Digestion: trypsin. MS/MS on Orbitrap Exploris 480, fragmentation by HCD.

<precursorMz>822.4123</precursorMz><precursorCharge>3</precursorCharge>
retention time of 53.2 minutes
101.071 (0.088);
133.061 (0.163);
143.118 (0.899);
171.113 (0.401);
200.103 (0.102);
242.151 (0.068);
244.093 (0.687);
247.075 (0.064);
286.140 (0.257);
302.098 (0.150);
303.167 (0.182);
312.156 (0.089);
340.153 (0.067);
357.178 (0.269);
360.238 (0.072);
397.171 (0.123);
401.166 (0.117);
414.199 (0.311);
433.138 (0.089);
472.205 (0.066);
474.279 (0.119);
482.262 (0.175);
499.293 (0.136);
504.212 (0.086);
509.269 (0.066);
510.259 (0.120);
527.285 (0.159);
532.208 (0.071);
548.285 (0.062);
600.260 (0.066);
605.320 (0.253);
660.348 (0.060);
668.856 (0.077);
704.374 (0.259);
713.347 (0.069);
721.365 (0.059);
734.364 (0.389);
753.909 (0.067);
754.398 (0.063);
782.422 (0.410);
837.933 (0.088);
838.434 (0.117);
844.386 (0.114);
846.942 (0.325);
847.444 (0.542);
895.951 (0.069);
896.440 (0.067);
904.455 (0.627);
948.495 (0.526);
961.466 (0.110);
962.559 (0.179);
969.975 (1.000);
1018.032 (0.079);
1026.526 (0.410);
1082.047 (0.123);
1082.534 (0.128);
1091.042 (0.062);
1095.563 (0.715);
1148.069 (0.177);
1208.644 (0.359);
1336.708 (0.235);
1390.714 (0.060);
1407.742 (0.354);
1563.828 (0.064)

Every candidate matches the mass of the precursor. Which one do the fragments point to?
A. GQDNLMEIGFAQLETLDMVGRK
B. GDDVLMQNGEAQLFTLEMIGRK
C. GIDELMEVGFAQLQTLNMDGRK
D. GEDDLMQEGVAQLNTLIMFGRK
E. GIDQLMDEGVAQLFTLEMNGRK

Answer: E, GIDQLMDEGVAQLFTLEMNGRK. How many b and y ions does each candidate match? 2 for A, 2 for B, 4 for C, 2 for D and 26 for E.

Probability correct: 0.99
Peak annotations:
360.238  y3
474.279  y4
605.320  y5
303.167  y5++
734.364  y6
847.444  y7
948.495  y8
1095.563  y9
548.285  y9++
1208.644  y10
1336.708  y11
668.856  y11++
1407.742  y12
704.374  y12++
753.909  y13++
1563.828  y14
782.422  y14++
846.942  y15++
904.455  y16++
969.975  y17++
1026.526  y18++
1148.069  y20++
171.113  b2
286.140  b3
414.199  b4
527.285  b5
660.348  y11-NH3++
1390.714  y12-NH3
837.933  y15-H2O++
838.434  y15-NH3++
895.951  y16-NH3++
961.466  y17-NH3++
397.171  b4-NH3
509.269  b5-H2O
510.259  b5-NH3
143.118  a2
200.103  int. AQ
242.151  int. QL
244.093  int. DQ
247.075  int. MD
302.098  int. DEG
357.178  int. IDQ
401.166  int. DEGV
433.138  int. MDEG
101.071  Q immonium